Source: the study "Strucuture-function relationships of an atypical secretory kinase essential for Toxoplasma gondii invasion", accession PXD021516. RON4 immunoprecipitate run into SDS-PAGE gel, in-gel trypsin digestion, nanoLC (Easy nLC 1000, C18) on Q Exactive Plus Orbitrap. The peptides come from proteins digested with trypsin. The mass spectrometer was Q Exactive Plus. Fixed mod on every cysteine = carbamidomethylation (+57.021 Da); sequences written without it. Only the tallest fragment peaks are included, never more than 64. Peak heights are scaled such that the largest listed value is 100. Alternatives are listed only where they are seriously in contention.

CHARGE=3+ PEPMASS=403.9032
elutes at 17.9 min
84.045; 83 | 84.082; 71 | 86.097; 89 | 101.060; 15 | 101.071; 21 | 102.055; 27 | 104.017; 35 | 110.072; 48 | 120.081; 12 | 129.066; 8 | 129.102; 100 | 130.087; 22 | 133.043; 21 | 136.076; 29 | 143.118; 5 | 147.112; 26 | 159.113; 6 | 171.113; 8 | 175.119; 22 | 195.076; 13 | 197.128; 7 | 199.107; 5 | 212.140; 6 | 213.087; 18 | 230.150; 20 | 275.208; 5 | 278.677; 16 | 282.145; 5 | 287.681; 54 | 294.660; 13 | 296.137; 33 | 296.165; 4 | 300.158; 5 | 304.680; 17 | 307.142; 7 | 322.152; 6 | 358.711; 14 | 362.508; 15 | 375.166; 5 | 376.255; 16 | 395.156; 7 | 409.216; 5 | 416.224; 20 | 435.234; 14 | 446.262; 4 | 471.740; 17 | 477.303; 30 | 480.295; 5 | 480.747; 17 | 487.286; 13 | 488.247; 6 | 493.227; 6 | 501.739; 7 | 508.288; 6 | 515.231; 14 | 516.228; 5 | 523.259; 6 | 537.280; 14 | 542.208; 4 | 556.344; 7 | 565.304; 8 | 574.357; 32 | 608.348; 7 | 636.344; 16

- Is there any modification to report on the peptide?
  Negative.

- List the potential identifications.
  GTHIVGAPTTKK - 0.99

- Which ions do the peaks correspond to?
  147.112 -> y1; 275.208 -> y2; 376.255 -> y3; 477.303 -> y4; 574.357 -> y5; 287.681 -> y5²⁺; 296.137 -> b3; 409.216 -> b4; 508.288 -> b5; 565.304 -> b6; 636.344 -> b7; 129.102 -> y1-H2O; 130.087 -> y1-NH3; 230.150 -> y4-H2O²⁺; 556.344 -> y5-H2O; 278.677 -> y5-H2O²⁺; 480.295 -> a5; 608.348 -> a7; 84.082 -> imm K-NH3; 86.097 -> imm L/I; 110.072 -> imm H